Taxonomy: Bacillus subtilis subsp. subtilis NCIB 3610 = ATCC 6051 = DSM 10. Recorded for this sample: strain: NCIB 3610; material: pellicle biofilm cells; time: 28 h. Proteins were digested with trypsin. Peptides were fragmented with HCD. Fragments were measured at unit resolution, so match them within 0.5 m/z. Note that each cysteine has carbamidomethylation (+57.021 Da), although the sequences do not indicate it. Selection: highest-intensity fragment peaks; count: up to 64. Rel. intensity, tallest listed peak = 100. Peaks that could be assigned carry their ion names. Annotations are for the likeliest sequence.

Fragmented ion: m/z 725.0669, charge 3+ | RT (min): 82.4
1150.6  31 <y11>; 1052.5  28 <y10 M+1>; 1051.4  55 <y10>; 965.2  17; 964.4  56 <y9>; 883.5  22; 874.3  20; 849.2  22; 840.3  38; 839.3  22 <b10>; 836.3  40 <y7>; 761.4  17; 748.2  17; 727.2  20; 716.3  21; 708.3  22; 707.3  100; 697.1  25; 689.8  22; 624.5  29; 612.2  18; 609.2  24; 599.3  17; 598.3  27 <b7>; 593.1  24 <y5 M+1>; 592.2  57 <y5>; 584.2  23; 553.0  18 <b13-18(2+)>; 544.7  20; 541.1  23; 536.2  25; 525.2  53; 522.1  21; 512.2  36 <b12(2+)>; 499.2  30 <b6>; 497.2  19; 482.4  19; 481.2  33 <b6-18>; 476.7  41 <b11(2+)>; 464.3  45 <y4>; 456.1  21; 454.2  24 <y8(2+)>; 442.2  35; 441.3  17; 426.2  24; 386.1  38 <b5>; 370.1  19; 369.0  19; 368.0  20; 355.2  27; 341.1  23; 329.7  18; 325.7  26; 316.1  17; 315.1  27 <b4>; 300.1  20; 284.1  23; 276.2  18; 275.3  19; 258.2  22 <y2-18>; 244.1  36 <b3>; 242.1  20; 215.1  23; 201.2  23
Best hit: TAAAALVGALLAVSGAIMQGMTR
Confidence: 0.99
Close rivals: -
Modified residues: none
Formula: C93H165N27O28S2
Calculated monoisotopic mass: 2172.1759 Da
Error: +1.4 ppm
Explained intensity: 39%
Backbone bonds with an ion: 14 of 22
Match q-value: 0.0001
Stretches of unproven order: T1-A3, G8-L10, I17-M18, G20-R23